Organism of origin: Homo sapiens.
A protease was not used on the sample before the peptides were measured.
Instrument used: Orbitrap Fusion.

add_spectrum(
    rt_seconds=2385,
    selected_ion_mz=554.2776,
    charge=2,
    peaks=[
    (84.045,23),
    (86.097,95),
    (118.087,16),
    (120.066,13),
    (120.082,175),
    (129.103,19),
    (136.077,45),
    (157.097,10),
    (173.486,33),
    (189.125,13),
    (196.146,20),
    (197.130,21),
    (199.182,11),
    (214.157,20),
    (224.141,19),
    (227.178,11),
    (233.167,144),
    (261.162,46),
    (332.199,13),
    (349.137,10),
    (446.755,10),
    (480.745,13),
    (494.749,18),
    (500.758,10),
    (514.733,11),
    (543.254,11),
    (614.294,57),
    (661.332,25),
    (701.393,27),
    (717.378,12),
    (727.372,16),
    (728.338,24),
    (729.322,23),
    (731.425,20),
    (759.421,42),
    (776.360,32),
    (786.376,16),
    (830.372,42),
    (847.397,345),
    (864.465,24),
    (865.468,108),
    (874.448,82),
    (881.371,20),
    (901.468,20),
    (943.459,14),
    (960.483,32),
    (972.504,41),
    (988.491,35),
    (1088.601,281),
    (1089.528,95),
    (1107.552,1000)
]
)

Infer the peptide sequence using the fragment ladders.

Charge 2+ and m/z 554.2776 put the neutral mass of the precursor at 1106.541 Da.

For the y series, read from the C-terminus and start from water plus a proton (19.018):
y1 120.066: +101.048 = T
y3 349.137: +229.071 = perhaps D + N (order unknown)
y 661.332: +312.195 = a mass that would fit R + R
y 776.360: +115.028 = D
y 847.397: +71.037 = A
y 960.483: +113.086 = L/I
Whole peptide (MH+) minus the last y ion: 147.06 = F

Starting from a proton (1.007), the b series reads from the N-terminus:
b2 261.162: +260.155 = perhaps F + L/I (order unknown)
b3 332.199: +71.037 = A
b 759.421: +427.222 = a gap (residues unknown)
b 874.448: +115.027 = D
b 988.491: +114.043 = N
Step from the final b ion to the whole peptide (MH+ - H2O): 101.05 = T

The steps fix FLAD[312.195]DNT, where a mass stands for residues that they leave open. I and L are not distinguished.

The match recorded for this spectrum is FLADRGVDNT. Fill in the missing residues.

Gap 312.195 -> RGV (312.191)
Total: 1106.536 Da calculated, 1106.541 Da from the precursor.

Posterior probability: 99%
Labelled peaks: immonium L/I 86.097 | y1 120.066 | immonium F 120.082 | a2 233.167 | b2 261.162 | b3 332.199 | y3 349.137 | y9^2 480.745 | b9^2 494.749 | y6 661.332 | a7 731.425 | b7 759.421 | y7 776.360 | y8-17 830.372 | y8 847.397 | b8 874.448 | y9-17 943.459 | y9 960.483 | b9 988.491 | prec 1107.552